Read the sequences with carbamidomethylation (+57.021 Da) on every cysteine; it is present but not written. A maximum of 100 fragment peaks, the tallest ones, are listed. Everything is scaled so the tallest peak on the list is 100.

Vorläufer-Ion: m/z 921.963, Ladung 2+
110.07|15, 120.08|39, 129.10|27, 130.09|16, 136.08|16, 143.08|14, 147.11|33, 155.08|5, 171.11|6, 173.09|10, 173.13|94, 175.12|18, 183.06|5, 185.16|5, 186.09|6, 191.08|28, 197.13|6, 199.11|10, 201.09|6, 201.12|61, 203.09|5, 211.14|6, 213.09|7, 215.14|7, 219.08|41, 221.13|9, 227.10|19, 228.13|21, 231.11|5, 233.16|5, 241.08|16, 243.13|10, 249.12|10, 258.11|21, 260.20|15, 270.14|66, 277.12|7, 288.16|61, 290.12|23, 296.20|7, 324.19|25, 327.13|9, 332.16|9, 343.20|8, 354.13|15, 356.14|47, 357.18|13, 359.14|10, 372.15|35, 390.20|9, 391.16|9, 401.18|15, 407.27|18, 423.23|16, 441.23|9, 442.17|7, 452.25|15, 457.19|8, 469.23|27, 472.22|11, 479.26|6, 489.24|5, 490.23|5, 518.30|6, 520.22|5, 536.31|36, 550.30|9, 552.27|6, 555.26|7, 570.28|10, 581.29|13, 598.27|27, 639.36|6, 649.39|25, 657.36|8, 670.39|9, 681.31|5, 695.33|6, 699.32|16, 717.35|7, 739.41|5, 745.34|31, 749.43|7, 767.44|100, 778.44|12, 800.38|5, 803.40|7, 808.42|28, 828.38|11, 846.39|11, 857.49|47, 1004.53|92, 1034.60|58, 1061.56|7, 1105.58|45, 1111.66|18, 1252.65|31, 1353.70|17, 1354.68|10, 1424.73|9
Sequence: SISMATFTPEEIEFIK (confidence 99%)
Formula: C84H131N17O27S
Intensity explained: 49%
Cleavages seen: 13 of 15
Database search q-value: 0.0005
Measured neutral mass: 1841.911 Da
Stretches of unproven order: S1-I2, P9-E10
Fragment matches: F immonium (120.08), y1-H2O (129.10), y1-NH3 (130.09), y1 (147.11), a2 (173.13), b2 (201.12), y2 (260.20), b3-H2O (270.14), b3 (288.16), int(SMA) (290.12), int(ISM) (332.16), int(PEE) (356.14), int(IEF) (390.20), b4-H2O (401.18), y3 (407.27), int(PEEI) (469.23), b5-H2O (472.22), b5 (490.23), y4-H2O (518.30), y4 (536.31), int(PEEIE) (598.27), y5 (649.39), int(PEEIEF) (745.34), y6 (778.44), y8 (1004.53), y9 (1105.58), y10 (1252.65), y11 (1353.70), y12 (1424.73)

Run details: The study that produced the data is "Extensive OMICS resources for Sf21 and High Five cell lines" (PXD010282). Species in the dataset: Spodoptera frugiperda and Trichoplusia ni. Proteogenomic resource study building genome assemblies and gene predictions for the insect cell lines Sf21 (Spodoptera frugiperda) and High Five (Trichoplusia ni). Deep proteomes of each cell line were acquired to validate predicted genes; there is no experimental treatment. Conditions of this sample: strain: Sf21; material: cells; extract: tryptic peptides, high pH reversed-phase prefractionated; method: MaxQuant Andromeda peak list, HCD FTMS. Protein digestion was performed with trypsin. The peak lists were processed by MaxQuant, which moves fragments of known charge to their 1+ m/z.